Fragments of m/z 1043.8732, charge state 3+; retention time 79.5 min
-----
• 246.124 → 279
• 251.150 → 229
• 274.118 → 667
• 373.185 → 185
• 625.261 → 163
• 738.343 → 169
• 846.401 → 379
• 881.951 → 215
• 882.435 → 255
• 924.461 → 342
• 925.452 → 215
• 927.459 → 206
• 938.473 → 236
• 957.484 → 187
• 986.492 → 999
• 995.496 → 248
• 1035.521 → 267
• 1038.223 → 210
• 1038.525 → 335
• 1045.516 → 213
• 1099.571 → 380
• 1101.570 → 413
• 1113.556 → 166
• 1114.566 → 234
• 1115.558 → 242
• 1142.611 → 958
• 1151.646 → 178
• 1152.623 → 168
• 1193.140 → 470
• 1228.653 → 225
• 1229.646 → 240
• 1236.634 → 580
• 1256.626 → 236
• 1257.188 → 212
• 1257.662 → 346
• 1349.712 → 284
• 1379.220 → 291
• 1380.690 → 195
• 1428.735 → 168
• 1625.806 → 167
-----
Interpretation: SWVDEKTPWTTRYGSIAGLAELGHDVIK
Certainty: 60%
Alternatives: none of these - 40%
Matched peaks: 246.124 -> a2; 274.118 -> b2; 373.185 -> b3; 846.401 -> b7; 925.452 -> b8-H2O; 1101.570 -> b20-H2O 2+; 1142.611 -> y21 2+; 1151.646 -> y11; 1193.140 -> y22 2+; 1257.188 -> y23 2+; 1379.220 -> y25 2+; 1428.735 -> y26 2+

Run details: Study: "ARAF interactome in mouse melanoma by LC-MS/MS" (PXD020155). Organism: Mus musculus. Sample conditions: strain: NRAS-mutated mouse melanoma cells; material: cultured melanoma cells; medium: HAM F-12 with 10% fetal bovine serum; extract: anti-ARAF immunoprecipitation, on-bead tryptic digest. Proteins were cut into peptides with trypsin. The instrument in this experiment was Q Exactive HF-X; ions were fragmented by HCD.